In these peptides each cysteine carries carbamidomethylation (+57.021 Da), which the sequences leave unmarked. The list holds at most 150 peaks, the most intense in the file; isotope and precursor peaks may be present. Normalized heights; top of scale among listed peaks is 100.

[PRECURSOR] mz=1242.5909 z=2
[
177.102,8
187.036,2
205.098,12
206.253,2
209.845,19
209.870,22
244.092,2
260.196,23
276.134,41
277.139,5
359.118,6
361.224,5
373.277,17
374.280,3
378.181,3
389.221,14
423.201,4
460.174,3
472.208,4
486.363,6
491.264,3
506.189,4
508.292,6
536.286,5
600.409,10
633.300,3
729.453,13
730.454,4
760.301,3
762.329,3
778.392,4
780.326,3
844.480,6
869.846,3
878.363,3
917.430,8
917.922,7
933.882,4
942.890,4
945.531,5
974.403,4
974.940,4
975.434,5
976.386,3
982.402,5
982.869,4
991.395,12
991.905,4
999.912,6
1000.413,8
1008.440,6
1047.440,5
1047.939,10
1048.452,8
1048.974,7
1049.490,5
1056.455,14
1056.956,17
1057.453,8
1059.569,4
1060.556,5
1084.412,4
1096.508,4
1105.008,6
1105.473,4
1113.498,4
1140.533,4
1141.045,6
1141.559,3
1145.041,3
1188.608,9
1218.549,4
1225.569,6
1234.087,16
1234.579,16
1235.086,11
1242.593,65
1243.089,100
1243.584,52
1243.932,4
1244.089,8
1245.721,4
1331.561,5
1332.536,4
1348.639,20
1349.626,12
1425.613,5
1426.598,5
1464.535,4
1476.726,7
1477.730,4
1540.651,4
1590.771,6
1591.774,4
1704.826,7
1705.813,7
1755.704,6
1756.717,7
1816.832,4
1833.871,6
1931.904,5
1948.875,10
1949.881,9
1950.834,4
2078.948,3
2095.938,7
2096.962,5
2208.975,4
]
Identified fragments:
260.196 y2 +LK
373.277 y3 +I
486.363 y4 +L
600.409 y5 +N
729.453 y6 +E
844.480 y7 +D
945.531 y8 +T
1059.569 y9 +N
1188.608 y10 +E
1348.639 y11 +C
1476.726 y12 +K
1590.771 y13 +N
1704.826 y14 +N
1833.871 y15 +E
917.430 y15++
1948.875 y16 +D
974.940 y16++
2095.938 y17 +F
1105.008 y18++ +L
1140.533 y19++ +A
205.098 b2 +GF
276.134 b3 +A
389.221 b4 +L
536.286 b5 +F
1008.440 b9
1425.613 b12 +KCE
1755.704 b15 +NTD
878.363 b15++
942.890 b16++ +E
999.912 b17++ +N
1056.455 b18++ +L
1816.832 y15-NH3
1931.904 y16-NH3
2078.948 y17-NH3
1096.508 y18-NH3++
633.300 b6-H2O
762.329 b7-H2O
991.395 b9-NH3
869.846 b15-NH3++
933.882 b16-H2O++
1047.440 b18-H2O++
1047.939 b18-NH3++
177.102 a2
361.224 a4
508.292 a5
1234.087 precursor-NH3++
1242.593 precursor++
244.092 EN internal
359.118 DEN internal
472.208 DENL internal
506.189 FDEN internal
277.139 b3 isotope
374.280 y3 isotope
730.454 y6 isotope
917.922 y15++ isotope
975.434 y16++ isotope
1000.413 b17++ isotope
1048.452 b18-NH3++ isotope
1056.956 b18++ isotope
1057.453 b18++ 2nd isotope
1060.556 y9 isotope
1141.045 y19++ isotope
1141.559 y19++ 2nd isotope
1234.579 precursor-NH3++ isotope
1235.086 precursor-NH3++ 2nd isotope
1243.089 precursor++ isotope
1243.584 precursor++ 2nd isotope
1244.089 precursor++ 3rd isotope
1349.626 y11 isotope
1426.598 b12 isotope
1477.730 y12 isotope
1591.774 y13 isotope
1705.813 y14 isotope
1756.717 b15 isotope
1949.881 y16 isotope
2096.962 y17 isotope
Peptide: GFALFDENNKCENTDENLILK
Estimated probability: 99%
Next best: n/a
Modifications: only the fixed ones
Calculated mass: 2483.1639 Da
Precursor mass error: +1.4 ppm
Bond coverage: 18 of 20
Observed mass: 2483.167 Da
Stretches of unproven order: G1-F2, L20-K21

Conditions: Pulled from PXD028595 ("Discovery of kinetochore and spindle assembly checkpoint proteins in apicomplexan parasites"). The specimen is from Plasmodium berghei anka. Sample conditions: strain: ANKA; extract: immunoprecipitation (on-bead digest). The peptides were measured on Q Exactive HF.